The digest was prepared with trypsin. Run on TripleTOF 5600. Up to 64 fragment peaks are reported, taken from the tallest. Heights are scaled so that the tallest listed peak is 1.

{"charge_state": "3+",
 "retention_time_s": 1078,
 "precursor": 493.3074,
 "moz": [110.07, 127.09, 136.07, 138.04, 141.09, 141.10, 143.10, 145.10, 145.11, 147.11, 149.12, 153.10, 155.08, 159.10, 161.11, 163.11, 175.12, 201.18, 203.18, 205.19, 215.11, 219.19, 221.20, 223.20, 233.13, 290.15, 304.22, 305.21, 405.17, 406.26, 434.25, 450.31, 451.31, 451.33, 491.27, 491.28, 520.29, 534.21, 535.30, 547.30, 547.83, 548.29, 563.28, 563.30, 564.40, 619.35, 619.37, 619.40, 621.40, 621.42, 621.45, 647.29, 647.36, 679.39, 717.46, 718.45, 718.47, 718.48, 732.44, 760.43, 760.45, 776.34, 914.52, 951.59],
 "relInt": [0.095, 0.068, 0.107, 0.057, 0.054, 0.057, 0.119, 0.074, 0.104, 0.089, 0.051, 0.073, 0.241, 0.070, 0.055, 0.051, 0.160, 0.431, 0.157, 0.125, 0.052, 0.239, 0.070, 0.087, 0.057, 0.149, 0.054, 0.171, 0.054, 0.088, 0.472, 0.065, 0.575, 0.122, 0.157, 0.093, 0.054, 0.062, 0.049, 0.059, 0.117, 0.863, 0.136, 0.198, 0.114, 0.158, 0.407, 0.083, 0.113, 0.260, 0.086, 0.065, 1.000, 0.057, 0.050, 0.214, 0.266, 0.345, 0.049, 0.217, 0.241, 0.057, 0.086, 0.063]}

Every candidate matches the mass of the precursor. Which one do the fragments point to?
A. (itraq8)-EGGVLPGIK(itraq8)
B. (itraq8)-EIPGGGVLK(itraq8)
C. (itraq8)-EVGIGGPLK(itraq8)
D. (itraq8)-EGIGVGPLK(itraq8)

(A)
Looking at matched b and y ions, we get 10 for A, 4 for B, 6 for C and 7 for D.

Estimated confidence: almost certain
Peak labels: [(451.31, "y1"), (564.40, "y2"), (621.42, "y3"), (718.48, "y4"), (434.25, "b1"), (491.28, "b2"), (548.29, "b3"), (647.36, "b4"), (760.45, "b5"), (914.52, "b7"), (406.26, "a1"), (619.37, "a4"), (155.08, "int. PG"), (305.21, "intact tag")]